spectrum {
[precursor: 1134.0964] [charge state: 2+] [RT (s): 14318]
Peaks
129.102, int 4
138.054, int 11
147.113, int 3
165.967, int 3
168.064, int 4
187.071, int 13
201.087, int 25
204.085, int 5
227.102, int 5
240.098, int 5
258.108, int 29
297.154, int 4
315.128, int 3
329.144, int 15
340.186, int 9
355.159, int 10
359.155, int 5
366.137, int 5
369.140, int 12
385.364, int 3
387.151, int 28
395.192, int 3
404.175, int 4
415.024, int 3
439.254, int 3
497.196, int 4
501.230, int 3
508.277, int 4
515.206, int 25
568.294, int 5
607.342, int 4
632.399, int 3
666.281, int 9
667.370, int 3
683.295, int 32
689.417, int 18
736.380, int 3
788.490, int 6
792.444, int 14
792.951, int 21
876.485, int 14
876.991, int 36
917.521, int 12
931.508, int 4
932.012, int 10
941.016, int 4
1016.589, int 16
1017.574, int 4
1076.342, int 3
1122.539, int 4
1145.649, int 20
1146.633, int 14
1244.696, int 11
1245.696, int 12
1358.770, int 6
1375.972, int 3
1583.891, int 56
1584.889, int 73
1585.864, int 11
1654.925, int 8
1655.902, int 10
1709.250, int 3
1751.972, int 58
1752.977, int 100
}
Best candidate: GEAEQPAPELVEVEVGSTALLK via the M+1 peak [0.90]
Modifications: none | Explained intensity: 87% | Protein match: Cell surface glycoprotein MUC18 (MCAM, P43121) | Residues: 26-47 | Residues whose order the peaks leave open: G1-E2, P8-L10, S17-L21
Ion assignments: 147.11: y1+, 632.40: y6+, 689.42: y7+, 788.49: y8+, 917.52: y9+, 1016.59: y10+, 1145.65: y11+, 1244.70: y12+, 1583.89: y15+, 792.44: y15++, 1654.93: y16+, 1751.97: y17+, 876.49: y17++, 187.07: b2+, 258.11: b3+, 387.15: b4+, 515.21: b5+, 683.30: b7+, 129.10: y1-H2O+, 931.51: y18-H2O++, 932.01: y18-NH3++, 240.10: b3-H2O+, 369.14: b4-H2O+, 497.20: b5-H2O+, 666.28: b7-NH3+, 359.16: a4+, 201.09: int. EA, 227.10: int. PE, 297.15: int. QPA, 329.14: int. AEQ, 340.19: int. PEL, 355.16: int. EQP, 395.19: int. PAPE, 439.25: int. PELV, 508.28: int. PAPEL, 568.29: int. PELVE, 607.34: int. PAPELV, 792.95: y15++ isotope, 876.99: y17++ isotope, 1245.70: y12+ isotope, 1584.89: y15+ isotope, 1752.98: y17+ isotope

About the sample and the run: Species of origin: Homo sapiens. Sample conditions: fraction: 02. The spectra were recorded with HCD fragmentation.